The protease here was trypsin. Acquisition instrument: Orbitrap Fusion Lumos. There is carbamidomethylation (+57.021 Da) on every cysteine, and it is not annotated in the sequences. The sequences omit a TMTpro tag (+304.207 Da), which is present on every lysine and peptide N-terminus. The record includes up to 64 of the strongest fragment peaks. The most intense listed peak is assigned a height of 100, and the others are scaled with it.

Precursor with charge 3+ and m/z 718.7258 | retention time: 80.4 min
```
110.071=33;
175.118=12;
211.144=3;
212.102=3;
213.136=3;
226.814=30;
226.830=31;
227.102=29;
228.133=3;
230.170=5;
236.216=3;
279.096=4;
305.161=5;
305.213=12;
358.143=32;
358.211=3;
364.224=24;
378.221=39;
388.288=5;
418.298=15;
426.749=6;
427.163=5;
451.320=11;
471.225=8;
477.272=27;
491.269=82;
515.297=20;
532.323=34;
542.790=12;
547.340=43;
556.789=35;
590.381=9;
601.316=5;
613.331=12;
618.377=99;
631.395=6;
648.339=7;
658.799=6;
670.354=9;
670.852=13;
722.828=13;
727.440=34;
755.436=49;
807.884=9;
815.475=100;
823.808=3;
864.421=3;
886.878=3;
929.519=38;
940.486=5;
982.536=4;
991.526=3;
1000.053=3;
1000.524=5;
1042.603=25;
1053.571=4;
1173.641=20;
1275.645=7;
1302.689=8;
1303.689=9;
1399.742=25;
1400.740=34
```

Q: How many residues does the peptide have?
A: 16 residues.

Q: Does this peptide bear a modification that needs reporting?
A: Yes. Modification entry: deamidation on Q2.

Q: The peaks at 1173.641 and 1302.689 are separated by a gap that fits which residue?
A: The two peaks differ by 129.048; this matches glutamate (E), residue mass 129.043.

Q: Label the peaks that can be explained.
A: 175.118: y1 +R, 532.323: y4 +PLF, 631.395: y5 +V, 815.475: y7 +PS, 929.519: y8 +N, 1042.603: y9 +L, 1173.641: y10 +M, 1302.689: y11 +E, 1399.742: y12 +P, 418.298: b1 +L, 547.340: b2 +Q(deam), 618.377: b3 +A, 755.436: b4 +H, 378.221: b4²⁺, 426.749: b5²⁺ +P, 491.269: b6²⁺ +E, 556.789: b7²⁺ +M, 613.331: b8²⁺ +L, 670.354: b9²⁺ +N, 305.161: y2-NH3, 515.297: y4-NH3, 590.381: a3, 727.440: a4, 211.144: int. PL, 212.102: int. NP, 227.102: int. PE, 228.133: int. LN, 358.143: int. PEM, 358.211: int. PLF, 471.225: int. PEML, 110.071: H immonium, 305.213: whole tag, 670.852: b9²⁺ M+1, 1303.689: y11 M+1, 1400.740: y12 M+1

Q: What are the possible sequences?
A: LQ(deam)AHPEMLNPSVPLFR
Confidence in the match: very high, 99%

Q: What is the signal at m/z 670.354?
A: The ion observed at m/z 670.354 is b9²⁺. It represents the first 9 residues (LQAHPEMLN), charge 2+.